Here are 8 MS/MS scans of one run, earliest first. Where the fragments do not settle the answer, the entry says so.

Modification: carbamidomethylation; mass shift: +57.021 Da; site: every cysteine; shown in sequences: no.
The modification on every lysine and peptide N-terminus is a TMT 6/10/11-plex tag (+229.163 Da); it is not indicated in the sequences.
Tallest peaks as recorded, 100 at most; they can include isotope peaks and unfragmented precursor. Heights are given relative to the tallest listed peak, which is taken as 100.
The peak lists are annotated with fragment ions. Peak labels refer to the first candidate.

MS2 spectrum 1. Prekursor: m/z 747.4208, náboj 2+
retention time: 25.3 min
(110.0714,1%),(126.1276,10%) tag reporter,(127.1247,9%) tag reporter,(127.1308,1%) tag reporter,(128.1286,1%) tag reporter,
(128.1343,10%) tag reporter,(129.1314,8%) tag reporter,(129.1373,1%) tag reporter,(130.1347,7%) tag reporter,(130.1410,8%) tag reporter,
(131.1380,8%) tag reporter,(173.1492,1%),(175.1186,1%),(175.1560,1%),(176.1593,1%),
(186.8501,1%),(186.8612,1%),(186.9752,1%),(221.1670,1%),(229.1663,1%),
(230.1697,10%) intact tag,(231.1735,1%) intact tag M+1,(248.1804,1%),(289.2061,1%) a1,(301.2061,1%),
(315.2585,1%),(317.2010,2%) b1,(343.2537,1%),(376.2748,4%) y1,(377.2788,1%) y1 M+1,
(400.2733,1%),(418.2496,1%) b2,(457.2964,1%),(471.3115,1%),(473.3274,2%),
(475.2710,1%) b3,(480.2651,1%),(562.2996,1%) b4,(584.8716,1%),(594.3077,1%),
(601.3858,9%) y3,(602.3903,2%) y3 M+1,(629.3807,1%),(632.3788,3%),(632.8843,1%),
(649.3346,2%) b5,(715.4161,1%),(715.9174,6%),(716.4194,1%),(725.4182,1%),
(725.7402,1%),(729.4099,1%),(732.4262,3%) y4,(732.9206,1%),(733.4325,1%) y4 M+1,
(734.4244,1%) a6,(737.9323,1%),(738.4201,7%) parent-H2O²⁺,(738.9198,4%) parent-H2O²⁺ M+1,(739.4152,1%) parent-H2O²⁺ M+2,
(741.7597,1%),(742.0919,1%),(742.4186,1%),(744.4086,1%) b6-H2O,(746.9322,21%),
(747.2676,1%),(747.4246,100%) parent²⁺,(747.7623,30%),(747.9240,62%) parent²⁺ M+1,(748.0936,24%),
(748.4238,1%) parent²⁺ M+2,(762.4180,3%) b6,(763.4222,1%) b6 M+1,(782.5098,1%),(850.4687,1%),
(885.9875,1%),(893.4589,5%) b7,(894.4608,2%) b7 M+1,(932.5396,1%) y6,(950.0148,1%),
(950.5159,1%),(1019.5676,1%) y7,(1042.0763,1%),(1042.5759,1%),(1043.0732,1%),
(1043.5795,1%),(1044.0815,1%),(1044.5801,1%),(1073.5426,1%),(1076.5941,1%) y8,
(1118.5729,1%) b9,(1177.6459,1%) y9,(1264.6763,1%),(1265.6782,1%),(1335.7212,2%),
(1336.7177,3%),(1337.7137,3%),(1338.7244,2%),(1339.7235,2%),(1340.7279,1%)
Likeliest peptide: STGSSIMPQK
Confidence in the match: very likely, 90%
PTMs: only the fixed ones; Monoisotopic mass: 1492.8325 Da; Taxon: Oceanidesulfovibrio marinus

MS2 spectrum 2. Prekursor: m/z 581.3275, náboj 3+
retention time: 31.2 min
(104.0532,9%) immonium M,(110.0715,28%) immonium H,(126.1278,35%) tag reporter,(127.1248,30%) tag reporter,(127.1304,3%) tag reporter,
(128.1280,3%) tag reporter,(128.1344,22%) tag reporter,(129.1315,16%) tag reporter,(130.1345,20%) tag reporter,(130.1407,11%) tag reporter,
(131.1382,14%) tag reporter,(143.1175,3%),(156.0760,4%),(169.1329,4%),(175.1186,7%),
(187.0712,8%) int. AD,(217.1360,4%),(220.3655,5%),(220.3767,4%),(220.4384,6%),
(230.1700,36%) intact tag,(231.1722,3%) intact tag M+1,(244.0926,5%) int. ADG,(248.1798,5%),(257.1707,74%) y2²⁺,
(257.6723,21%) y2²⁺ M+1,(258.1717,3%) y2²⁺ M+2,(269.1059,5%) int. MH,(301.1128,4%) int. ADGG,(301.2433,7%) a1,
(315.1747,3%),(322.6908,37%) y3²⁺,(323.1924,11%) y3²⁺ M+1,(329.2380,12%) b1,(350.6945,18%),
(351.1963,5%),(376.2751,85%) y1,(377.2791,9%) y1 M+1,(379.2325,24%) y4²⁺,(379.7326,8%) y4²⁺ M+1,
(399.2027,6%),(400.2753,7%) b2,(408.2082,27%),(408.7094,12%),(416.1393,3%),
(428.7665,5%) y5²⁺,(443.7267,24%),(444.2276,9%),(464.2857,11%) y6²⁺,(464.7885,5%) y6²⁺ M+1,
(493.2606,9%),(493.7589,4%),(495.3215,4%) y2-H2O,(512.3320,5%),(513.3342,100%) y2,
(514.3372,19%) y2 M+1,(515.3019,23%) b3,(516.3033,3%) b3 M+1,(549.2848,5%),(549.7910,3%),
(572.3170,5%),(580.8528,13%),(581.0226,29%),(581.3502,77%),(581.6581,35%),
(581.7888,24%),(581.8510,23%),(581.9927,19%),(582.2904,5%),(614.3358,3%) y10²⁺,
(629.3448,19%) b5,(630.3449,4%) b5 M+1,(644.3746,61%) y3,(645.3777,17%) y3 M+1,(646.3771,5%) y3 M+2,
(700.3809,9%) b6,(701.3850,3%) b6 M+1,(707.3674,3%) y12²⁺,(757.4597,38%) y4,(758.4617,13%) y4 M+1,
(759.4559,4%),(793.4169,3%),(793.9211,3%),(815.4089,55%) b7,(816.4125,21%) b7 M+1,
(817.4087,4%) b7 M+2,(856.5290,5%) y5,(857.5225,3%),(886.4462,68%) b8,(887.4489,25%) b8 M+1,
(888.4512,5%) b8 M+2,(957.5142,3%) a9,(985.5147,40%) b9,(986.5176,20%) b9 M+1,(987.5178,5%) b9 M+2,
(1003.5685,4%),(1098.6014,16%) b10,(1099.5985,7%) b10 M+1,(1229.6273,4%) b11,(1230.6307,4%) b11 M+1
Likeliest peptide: VADGGAN[Deamidated]AVLMHK
Confidence in the match: near certain, 99%
PTMs: deamidation on N7; Monoisotopic mass: 1740.9598 Da; Taxon: Oceanidesulfovibrio marinus

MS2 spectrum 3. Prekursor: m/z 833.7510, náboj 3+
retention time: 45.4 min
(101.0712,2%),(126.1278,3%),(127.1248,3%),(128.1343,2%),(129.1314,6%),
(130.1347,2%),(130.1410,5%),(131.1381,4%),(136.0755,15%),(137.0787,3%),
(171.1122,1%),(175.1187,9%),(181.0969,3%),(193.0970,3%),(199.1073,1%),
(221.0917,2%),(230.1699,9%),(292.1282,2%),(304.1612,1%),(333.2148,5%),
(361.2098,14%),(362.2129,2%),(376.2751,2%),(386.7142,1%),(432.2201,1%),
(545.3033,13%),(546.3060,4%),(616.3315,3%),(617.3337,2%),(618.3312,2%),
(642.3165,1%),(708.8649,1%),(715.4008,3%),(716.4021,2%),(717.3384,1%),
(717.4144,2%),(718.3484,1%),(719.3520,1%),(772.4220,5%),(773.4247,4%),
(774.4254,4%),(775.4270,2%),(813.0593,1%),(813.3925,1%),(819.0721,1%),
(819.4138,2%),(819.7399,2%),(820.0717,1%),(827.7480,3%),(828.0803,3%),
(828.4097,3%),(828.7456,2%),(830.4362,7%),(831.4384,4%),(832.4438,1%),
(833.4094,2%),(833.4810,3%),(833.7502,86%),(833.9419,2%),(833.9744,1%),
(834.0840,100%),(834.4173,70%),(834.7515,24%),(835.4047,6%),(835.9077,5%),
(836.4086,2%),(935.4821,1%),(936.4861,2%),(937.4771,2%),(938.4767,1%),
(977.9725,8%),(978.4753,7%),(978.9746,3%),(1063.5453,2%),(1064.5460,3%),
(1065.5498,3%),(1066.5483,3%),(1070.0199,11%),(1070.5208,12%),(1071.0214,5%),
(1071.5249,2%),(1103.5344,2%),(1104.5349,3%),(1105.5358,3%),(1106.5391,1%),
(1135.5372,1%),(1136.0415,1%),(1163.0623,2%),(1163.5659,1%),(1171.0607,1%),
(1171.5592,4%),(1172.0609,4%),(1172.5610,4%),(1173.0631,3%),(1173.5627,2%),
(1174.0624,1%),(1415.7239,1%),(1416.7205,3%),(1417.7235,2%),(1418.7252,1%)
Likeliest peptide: no reliable match

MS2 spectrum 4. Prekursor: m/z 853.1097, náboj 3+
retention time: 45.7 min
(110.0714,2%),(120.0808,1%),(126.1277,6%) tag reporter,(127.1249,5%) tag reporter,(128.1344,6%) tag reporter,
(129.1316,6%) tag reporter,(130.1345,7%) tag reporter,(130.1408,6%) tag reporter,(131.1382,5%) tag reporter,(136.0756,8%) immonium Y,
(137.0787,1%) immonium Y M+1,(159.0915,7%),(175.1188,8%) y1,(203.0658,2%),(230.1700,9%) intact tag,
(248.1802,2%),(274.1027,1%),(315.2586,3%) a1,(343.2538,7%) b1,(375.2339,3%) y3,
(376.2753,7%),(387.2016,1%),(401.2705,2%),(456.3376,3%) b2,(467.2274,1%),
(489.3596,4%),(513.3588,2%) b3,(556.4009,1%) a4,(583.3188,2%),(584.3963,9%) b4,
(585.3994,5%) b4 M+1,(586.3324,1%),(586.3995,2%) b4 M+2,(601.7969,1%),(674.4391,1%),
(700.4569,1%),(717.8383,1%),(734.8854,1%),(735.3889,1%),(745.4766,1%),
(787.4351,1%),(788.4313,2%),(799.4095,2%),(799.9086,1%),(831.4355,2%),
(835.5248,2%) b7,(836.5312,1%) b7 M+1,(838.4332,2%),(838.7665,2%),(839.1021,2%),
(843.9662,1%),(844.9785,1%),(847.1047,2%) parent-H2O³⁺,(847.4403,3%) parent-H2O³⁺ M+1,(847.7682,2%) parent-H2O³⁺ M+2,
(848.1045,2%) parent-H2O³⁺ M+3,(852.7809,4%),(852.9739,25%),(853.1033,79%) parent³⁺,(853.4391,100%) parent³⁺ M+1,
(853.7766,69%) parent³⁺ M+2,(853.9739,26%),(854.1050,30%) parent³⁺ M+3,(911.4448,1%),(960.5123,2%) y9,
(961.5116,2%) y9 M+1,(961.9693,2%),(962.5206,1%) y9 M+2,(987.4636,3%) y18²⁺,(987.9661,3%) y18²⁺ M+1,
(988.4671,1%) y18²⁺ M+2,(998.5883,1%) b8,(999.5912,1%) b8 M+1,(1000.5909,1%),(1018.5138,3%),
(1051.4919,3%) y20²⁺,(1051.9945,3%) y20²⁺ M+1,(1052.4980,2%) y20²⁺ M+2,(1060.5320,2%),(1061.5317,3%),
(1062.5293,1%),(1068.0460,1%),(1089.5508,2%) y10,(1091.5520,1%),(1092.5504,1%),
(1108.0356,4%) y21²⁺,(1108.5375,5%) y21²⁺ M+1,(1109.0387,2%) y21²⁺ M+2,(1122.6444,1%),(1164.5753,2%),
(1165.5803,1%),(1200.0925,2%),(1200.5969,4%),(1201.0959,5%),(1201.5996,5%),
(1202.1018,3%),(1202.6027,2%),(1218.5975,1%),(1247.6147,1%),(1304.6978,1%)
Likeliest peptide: LIGAPPGYVGYEEGGQLTETVR + a sodium ion in place of a proton (+21.982 Da) (site open)
Confidence in the match: very likely, 90%
Taxon: Oceanidesulfovibrio marinus

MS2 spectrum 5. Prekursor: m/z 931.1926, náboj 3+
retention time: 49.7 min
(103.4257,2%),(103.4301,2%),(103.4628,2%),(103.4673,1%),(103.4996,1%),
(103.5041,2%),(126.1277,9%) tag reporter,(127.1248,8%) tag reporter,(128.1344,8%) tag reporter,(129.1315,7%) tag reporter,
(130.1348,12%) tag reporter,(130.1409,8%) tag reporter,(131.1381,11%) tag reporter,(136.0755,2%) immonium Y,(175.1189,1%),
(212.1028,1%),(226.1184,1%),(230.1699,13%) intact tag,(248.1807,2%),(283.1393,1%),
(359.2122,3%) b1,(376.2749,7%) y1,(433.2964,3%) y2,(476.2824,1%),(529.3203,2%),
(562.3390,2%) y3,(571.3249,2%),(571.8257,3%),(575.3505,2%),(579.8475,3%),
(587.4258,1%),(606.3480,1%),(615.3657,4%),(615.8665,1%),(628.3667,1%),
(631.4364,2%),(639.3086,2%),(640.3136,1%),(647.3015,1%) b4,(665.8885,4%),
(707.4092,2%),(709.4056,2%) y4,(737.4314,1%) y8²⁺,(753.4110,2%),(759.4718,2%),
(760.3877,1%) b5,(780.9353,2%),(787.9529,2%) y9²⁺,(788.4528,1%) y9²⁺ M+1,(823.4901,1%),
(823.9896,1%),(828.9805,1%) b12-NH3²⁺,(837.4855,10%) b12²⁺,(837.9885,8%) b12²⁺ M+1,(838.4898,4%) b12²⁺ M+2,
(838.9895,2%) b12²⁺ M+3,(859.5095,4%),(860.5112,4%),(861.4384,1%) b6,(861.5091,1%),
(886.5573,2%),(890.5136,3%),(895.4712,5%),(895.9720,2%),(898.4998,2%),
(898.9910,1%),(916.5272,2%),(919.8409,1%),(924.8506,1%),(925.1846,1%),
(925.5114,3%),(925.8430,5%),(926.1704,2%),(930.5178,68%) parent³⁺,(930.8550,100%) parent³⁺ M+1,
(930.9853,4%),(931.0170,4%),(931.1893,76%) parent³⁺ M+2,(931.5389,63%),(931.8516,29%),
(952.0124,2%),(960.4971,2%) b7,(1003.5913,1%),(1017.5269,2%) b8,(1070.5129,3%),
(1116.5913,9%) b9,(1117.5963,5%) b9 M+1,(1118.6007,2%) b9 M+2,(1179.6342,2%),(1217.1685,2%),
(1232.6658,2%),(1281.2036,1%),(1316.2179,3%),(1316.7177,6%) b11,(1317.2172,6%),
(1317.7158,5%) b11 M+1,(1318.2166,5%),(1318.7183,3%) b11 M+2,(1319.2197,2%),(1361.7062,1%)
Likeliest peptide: ECGALTVGVVTKPFYFEGK via the M+2 peak
Confidence in the match: near certain, 99%
PTMs: only the fixed ones; Monoisotopic mass: 2788.5442 Da; Taxon: Oceanidesulfovibrio marinus

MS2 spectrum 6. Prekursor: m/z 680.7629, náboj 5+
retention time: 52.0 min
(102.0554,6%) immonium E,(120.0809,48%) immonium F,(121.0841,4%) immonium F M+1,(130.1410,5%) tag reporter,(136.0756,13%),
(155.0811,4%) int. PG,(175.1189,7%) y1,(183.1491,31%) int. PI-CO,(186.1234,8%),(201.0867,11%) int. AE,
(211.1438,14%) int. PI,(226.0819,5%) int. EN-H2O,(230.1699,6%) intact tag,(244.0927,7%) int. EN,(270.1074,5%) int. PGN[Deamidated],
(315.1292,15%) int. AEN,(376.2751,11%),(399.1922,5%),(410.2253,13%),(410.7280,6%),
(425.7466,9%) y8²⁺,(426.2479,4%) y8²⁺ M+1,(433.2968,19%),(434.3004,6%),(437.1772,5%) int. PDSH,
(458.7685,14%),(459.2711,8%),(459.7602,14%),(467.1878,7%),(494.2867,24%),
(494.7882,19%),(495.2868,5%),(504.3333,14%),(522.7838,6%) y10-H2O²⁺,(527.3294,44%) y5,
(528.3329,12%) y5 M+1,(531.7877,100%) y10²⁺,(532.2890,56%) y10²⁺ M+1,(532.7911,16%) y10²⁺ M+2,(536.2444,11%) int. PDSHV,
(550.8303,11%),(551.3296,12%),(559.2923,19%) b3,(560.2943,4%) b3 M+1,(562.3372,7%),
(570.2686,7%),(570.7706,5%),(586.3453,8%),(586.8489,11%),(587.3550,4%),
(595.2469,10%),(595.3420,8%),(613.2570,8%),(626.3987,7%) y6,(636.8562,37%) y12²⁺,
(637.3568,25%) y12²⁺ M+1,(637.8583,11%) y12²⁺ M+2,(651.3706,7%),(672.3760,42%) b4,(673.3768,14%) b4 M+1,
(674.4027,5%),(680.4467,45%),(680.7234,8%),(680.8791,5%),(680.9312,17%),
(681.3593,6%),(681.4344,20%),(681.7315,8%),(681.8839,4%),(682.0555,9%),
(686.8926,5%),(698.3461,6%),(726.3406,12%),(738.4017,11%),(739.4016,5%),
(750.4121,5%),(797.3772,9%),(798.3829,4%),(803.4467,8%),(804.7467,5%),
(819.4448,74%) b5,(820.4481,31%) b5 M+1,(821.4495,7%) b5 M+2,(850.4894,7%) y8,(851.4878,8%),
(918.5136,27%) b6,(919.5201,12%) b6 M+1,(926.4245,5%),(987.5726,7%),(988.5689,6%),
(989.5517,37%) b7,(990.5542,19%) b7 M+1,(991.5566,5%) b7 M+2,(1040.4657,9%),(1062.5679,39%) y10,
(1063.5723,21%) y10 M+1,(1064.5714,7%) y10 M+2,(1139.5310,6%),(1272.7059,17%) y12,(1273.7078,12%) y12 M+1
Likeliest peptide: VDDIFVAPGN[Deamidated]GGTAGIAENVPIPDSHVPALAR
Confidence in the match: very likely, 85%
Also possible: VDDIFVAPGNGGTAGIAENVPIPDSHVPALAR via the M+1 peak (long shot, 5%)
Either deamidation, or the instrument picked a heavier isotope.
PTMs: deamidation on N10; Monoisotopic mass: 3398.7673 Da; Taxon: Oceanidesulfovibrio marinus

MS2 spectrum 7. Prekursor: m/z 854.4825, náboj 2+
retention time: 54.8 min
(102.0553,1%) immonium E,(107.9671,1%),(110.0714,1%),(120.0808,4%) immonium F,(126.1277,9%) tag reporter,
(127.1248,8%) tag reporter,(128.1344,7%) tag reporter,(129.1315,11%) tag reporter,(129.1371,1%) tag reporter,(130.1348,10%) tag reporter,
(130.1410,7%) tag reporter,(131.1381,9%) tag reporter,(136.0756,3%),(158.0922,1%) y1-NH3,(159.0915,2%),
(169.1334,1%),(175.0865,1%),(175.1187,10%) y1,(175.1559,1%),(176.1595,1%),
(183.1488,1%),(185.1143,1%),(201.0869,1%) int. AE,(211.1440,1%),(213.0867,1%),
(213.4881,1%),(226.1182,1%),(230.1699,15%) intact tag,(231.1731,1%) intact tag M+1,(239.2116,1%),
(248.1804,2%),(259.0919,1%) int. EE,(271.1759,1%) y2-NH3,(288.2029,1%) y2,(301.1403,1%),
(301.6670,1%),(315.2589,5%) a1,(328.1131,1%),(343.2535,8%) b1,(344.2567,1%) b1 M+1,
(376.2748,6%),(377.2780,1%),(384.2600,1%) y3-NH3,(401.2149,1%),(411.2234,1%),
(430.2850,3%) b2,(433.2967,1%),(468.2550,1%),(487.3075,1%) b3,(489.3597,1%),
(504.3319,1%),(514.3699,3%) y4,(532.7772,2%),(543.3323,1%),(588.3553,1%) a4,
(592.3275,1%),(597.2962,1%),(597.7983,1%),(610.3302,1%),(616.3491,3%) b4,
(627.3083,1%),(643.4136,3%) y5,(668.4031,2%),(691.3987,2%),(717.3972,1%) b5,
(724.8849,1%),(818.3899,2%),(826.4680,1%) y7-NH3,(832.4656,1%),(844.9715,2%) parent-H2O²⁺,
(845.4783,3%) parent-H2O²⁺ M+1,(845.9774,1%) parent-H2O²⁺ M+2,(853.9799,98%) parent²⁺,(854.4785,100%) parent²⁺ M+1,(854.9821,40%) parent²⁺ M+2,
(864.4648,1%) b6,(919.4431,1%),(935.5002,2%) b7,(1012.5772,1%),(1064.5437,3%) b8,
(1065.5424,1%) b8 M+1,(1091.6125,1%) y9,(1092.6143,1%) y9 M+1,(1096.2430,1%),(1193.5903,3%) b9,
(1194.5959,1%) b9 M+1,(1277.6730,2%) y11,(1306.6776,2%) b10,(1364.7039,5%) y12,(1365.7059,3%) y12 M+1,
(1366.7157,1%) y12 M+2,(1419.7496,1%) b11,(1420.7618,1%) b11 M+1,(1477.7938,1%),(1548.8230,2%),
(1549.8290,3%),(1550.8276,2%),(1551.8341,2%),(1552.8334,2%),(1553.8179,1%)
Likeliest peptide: ISGETFAEELLLR via the M+1 peak
Confidence in the match: near certain, 99%
PTMs: only the fixed ones; Monoisotopic mass: 1705.9453 Da

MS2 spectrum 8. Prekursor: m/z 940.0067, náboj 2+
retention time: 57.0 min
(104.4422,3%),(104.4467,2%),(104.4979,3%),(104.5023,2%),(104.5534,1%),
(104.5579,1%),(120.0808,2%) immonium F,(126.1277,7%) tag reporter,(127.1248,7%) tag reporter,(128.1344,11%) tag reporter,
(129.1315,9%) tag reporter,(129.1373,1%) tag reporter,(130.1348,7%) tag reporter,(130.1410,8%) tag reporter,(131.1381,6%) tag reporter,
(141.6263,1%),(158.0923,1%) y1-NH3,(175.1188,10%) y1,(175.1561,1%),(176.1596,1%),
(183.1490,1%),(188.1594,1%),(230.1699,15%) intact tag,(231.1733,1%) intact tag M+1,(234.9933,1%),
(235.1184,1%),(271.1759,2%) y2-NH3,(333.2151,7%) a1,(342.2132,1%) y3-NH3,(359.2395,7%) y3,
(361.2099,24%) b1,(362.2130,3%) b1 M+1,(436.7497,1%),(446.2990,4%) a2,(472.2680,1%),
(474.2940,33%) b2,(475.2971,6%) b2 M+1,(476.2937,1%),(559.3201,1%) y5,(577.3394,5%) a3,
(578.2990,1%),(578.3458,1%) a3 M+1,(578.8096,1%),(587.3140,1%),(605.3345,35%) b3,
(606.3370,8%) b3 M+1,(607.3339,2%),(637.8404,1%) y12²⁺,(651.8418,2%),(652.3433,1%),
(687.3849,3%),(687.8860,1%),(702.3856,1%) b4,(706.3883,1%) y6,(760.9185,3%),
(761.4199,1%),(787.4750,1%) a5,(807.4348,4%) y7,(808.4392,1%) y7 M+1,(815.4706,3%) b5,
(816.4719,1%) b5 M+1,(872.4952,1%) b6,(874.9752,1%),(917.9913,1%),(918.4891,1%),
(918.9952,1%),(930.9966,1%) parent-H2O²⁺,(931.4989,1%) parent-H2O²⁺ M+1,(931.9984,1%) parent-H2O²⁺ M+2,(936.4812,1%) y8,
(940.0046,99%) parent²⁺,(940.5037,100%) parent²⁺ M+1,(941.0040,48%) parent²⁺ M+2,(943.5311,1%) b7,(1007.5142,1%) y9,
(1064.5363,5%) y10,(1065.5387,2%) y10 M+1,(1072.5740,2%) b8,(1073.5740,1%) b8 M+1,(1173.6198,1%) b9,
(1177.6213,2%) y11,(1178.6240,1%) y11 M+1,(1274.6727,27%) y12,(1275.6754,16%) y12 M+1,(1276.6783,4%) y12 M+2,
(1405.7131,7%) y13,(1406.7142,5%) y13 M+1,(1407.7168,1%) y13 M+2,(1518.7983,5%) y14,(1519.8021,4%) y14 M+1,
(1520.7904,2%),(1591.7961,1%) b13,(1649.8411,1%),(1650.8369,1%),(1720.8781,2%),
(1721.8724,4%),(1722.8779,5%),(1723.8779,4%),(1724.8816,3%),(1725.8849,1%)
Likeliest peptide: MLMPIGAETFAEALR
Confidence in the match: near certain, 99%
PTMs: only the fixed ones; Monoisotopic mass: 1877.9946 Da; Taxon: Oceanidesulfovibrio marinus

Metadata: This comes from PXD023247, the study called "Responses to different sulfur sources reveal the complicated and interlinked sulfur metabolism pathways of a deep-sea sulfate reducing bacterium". organism=Oceanidesulfovibrio marinus. A sulfate-reducing bacterium isolated from deep-sea cold seep sediment was grown in sulfate-reducing medium with different added sulfur sources (sulfate, thiosulfate, sulfite, sulfide) or incubated in situ at a cold seep versus the laboratory, and its proteome was compared by TMT-labelled quantitative proteomics. The runs are high-pH reverse-phase fractions of a pooled TMT-labelled peptide mixture. Sample conditions: run type: fraction series; strain: CS1; material: cells. The protease used was trypsin. Note that the data were acquired on Q Exactive Plus with HCD fragmentation.